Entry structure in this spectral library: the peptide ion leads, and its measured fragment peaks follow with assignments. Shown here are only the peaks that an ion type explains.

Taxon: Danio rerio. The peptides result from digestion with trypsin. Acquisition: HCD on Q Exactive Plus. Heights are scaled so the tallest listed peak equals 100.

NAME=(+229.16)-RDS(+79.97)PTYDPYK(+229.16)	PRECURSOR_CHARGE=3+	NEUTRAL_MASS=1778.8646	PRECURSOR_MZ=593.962
peak_mz	Abundance (%)	Ion
136.075	13	immonium Y
171.112	3	internal PT-CO
199.107	4	internal PT
230.169	13	whole tag
251.152	11	b2++
285.663	46	b3-H3PO4++
318.698	14	y3++
334.189	4	b4-H3PO4++
334.651	6	b3++
376.274	29	y1+
384.714	3	b5-H3PO4++
424.695	27	b5-H2O++
477.196	7	internal PTYD
501.296	5	b2+
506.226	6	b6-H2O++
523.757	50	b7-H3PO4++
539.337	15	y2+
556.793	3	y7++
561.301	36	precursor-H3PO4+++
563.740	9	b7-H2O++
570.318	28	b3-H3PO4+
572.745	28	b7++
587.956	6	precursor-H2O+++
636.390	100	y3+
751.417	13	y4+
914.478	7	y5+
1046.508	5	b7-H3PO4+
1112.583	6	y7+
Confidence: almost certain

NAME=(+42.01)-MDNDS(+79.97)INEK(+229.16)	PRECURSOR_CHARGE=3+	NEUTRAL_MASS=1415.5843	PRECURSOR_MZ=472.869
peak_mz	Abundance (%)	Ion
102.055	16	immonium E
104.053	74	immonium M
146.063	72	a1+
174.057	35	b1+
230.169	51	whole tag
376.274	100	y1+
505.316	34	y2+
602.329	13	y3-NH3+
619.358	51	y3+
Confidence: almost certain

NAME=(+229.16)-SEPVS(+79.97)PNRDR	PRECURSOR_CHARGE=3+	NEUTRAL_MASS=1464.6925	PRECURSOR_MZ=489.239
peak_mz	Abundance (%)	Ion
112.087	4	immonium R-NH3
158.092	1	y1-NH3+
175.119	15	y1+
223.627	1	y3++
230.170	6	whole tag
272.135	1	y2-H2O+
317.202	2	b1+
320.170	1	y5-H2O++
320.661	2	y5-NH3++
329.175	10	y5++
363.686	2	y6-H3PO4++
418.249	3	a2+
428.233	2	b2-H2O+
446.244	19	b2+
456.579	100	precursor-H3PO4+++
461.746	14	y8-H3PO4++
483.231	2	precursor-H2O+++
543.259	2	y4-NH3+
543.298	2	b3+
597.309	10	b9-H3PO4++
614.369	1	a4+
642.365	1	b4+
711.386	5	b5-H3PO4+
Confidence: almost certain

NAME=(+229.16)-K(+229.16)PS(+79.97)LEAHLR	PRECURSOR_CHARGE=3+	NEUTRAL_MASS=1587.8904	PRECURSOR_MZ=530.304
peak_mz	Abundance (%)	Ion
102.055	3	immonium E
110.071	8	immonium H
112.087	1	immonium R-NH3
175.119	10	y1+
230.170	12	whole tag
288.202	1	y2+
294.217	13	b1++
377.254	5	b3-H3PO4++
433.796	1	b4-H3PO4++
496.297	3	y4+
497.644	100	precursor-H3PO4+++
524.299	1	precursor-H2O+++
533.836	4	b6-H3PO4++
587.425	2	b1+
602.365	4	b7-H3PO4++
738.421	2	y6+
807.443	1	y7-H3PO4+
904.497	8	y8-H3PO4+
Confidence: almost certain

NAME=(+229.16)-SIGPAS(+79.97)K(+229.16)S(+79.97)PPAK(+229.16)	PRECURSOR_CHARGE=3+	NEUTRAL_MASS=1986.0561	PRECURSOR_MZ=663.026
peak_mz	Abundance (%)	Ion
230.169	68	whole tag
317.200	11	b1+
376.274	25	y1+
430.284	11	b2+
487.305	10	b3+
534.349	15	y6-H3PO4++
541.342	11	b7-H3PO4++
544.365	12	y3+
624.838	28	b8-H3PO4++
630.364	100	precursor-H3PO4+++
641.416	85	y4+
724.416	8	b6-H3PO4+
Confidence: almost certain